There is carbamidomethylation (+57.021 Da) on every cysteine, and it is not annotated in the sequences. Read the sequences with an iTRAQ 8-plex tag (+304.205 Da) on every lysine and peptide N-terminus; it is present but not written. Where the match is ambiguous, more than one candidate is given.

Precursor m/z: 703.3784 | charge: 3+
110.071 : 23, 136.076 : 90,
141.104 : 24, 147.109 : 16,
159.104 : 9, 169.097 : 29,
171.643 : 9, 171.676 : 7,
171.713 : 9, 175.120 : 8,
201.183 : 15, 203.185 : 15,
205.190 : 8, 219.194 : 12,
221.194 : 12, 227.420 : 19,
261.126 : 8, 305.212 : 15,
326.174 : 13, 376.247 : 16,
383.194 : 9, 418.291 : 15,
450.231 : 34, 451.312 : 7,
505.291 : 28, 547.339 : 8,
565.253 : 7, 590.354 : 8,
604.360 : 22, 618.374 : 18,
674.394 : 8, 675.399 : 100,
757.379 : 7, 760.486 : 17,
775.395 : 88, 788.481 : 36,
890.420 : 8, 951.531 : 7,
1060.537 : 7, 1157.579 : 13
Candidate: AELGIYPAVDPLDSTSR, 0.99
Calculated mass: 2107.1104 Da; Precursor mass error: +1.4 ppm; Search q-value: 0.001; Organism: Capra hircus; Measured neutral mass: 2107.113 Da; Specificity: one end was not made by the enzyme; Order not fixed by the main ion series: A8-V9, P11-L12, S14-S16
Peak identities: 675.399 (b4); 136.076 (imm Y); 775.395 (y7); 788.481 (b5); 450.231 (y4); 169.097 (int. PA); 505.291 (b2); 141.104 (int. PA-CO); 618.374 (b3); 760.486 (a5); 376.247 (b1); 305.212 (whole tag); 1157.579 (y11); 383.194 (int. PAVD); 890.420 (y8); 175.120 (y1); 1060.537 (y10); 565.253 (y5); 951.531 (b6); 757.379 (y7-H2O)

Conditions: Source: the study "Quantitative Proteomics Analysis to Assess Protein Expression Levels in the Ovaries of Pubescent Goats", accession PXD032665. The sample originates from Capra hircus. Sample conditions: strain: Anhui white goat; material: ovary; itraq mix: prepubertal and pubertal ovaries. Enzyme: trypsin. MS instrument: Q Exactive HF.